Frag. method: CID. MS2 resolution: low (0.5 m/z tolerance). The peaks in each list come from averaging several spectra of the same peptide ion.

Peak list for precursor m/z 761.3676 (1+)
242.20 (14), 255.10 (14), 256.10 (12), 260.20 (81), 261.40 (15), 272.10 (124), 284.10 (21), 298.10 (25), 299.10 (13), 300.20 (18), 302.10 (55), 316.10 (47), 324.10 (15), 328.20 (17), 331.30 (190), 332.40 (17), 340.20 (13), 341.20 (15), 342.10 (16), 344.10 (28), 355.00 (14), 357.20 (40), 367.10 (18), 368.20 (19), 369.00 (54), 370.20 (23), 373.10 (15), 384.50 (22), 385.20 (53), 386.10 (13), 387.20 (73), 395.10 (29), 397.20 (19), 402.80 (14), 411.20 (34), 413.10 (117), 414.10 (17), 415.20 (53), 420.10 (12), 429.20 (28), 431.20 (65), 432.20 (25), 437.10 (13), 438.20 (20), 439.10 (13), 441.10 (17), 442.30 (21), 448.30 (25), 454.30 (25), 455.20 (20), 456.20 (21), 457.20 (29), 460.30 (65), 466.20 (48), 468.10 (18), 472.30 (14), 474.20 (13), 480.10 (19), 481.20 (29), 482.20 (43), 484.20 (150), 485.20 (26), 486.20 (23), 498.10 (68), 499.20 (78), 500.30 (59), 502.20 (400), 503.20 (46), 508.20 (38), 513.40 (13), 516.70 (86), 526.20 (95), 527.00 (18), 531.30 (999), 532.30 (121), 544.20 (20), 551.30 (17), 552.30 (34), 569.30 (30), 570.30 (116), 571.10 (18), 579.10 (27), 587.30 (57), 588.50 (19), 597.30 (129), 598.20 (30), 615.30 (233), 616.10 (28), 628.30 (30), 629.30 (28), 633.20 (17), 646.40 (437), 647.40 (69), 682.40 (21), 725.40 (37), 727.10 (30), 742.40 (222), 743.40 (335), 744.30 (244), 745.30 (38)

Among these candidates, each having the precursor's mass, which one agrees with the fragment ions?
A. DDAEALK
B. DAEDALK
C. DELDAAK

Answer: A
Ion types: b and y; matched: 9 for A, 7 for B and 3 for C.

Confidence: confident, 99%
Peak labels: y2 = 260.20; y3 = 331.30; b4-18 = 413.10; b4-18+i = 414.10; b5-18 = 484.20; b5-18+i = 485.20; b5 = 502.20; b5+i = 503.20; y5 = 531.30; y5+i = 532.30; b6-18 = 597.30; b6-18+i = 598.20; b6 = 615.30; y6 = 646.40; y6+i = 647.40; prec-18 = 743.40